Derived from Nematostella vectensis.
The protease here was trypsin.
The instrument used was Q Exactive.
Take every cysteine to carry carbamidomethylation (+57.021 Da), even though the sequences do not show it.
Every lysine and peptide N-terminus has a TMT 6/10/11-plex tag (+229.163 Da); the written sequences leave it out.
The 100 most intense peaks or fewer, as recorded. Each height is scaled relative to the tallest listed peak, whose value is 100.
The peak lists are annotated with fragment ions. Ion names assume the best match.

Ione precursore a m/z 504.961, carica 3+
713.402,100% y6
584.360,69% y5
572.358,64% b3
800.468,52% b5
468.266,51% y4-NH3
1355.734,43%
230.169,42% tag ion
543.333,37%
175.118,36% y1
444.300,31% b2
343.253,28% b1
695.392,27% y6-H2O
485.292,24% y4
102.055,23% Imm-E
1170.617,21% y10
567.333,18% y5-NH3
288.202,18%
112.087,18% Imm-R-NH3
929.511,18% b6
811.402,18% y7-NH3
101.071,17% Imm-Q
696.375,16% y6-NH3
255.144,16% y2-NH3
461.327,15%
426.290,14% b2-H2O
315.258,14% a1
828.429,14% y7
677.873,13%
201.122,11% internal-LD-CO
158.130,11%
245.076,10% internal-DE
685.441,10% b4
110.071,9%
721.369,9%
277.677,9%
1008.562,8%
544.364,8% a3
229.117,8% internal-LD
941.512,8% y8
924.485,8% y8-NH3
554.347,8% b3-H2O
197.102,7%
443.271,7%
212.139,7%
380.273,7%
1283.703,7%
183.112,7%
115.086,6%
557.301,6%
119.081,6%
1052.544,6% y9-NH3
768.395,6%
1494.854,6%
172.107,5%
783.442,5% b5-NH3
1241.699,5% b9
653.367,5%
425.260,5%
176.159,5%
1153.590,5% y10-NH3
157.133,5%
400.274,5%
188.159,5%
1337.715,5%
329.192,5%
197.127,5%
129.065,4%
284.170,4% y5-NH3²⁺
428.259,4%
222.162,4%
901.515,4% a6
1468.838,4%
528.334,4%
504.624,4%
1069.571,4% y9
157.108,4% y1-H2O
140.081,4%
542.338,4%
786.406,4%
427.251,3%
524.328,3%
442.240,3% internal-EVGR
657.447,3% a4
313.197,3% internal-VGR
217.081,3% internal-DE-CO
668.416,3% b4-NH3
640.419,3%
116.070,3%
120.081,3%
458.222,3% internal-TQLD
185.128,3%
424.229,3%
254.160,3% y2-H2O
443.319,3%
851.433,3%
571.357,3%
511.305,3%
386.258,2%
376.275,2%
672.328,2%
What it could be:
- ITQLDEVGRPR (high)
Chemical formula: C62[13C]4H114N19[15N]O20; Calculated monoisotopic mass: 1511.8623 Da; Matched intensity: 70%; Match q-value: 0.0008; Measured neutral mass: 1511.861 Da; Residues the ladder does not order: G8-R9